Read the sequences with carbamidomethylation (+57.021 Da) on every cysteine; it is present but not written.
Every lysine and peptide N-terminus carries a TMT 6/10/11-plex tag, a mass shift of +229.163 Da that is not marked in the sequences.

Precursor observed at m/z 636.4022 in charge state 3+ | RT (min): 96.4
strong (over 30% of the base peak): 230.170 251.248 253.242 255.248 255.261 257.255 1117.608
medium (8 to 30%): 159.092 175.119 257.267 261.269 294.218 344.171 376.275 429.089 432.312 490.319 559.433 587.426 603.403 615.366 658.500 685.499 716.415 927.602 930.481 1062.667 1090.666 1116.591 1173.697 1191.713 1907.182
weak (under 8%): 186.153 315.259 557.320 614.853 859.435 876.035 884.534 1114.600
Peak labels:
376.275	y1 +K
490.319	y2 +N
603.403	y3 +I
587.426	b1 +K
294.218	b1^2+
927.602	b5
1090.666	b6 +Y
1191.713	b7 +T
1173.697	b7-H2O
559.433	a1
658.500	a2
1062.667	a6
1907.182	precursor
230.170	whole tag
Proposed peptide: KVPSGYTIINK [0.99]
PTMs: only the fixed ones
Calculated mass: 1906.1860 Da
Bonds covered: 7 of 10
Observed mass: 1906.185 Da

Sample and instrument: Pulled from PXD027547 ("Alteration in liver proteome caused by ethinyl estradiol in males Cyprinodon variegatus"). Source organism: Cyprinodon variegatus. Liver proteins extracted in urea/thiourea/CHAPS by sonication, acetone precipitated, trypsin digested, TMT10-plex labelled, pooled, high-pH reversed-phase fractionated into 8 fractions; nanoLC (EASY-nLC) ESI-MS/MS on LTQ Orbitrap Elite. Sample conditions: run type: fraction series; material: liver; sex: male; TMT mix: 5 ethinyl estradiol 100 ng/L pools and 5 solvent control (DMSO) pools; time: 7 days exposure. Peptides were produced with trypsin as the protease. Instrument used: LTQ Orbitrap Elite.